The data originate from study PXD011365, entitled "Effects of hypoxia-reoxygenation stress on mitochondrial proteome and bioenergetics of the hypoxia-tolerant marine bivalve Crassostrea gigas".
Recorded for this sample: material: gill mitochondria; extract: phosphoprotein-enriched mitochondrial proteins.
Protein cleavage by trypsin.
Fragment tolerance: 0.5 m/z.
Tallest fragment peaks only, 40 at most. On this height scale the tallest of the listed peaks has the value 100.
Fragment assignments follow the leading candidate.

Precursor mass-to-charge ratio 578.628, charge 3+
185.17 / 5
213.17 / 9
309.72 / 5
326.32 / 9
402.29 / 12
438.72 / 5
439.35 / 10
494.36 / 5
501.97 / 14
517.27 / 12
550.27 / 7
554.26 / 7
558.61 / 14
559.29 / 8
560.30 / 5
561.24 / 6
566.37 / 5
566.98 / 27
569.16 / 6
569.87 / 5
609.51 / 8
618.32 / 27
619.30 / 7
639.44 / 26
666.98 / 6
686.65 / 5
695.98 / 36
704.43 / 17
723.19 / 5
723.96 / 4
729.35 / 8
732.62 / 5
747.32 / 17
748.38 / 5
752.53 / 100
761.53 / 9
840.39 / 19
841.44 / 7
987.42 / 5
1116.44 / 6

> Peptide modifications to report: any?
Nope.

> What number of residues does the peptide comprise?
15 residues in total.

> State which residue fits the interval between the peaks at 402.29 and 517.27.
The gap is 114.98, which matches aspartate (D), residue mass 115.03.

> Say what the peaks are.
{"402.29": "y3", "517.27": "y4", "618.32": "y5", "309.72": "y5^2", "747.32": "y6", "761.53": "y13^2", "213.17": "b2", "326.32": "b3", "439.35": "b4", "554.26": "b5", "840.39": "b8", "987.42": "b9", "494.36": "b9^2", "1116.44": "b10", "558.61": "b10^2", "609.51": "b11^2", "666.98": "b12^2", "729.35": "y6-18", "438.72": "y7-18^2", "639.44": "y11-18^2", "695.98": "y12-18^2", "752.53": "y13-18^2", "185.17": "a2", "619.30": "y5 13C", "748.38": "y6 13C", "841.44": "b8 13C"}

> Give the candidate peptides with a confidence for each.
VLLLDGNDFETDINR
Confidence: very strong

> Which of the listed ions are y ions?
y3, y4, y5, y6 and y13.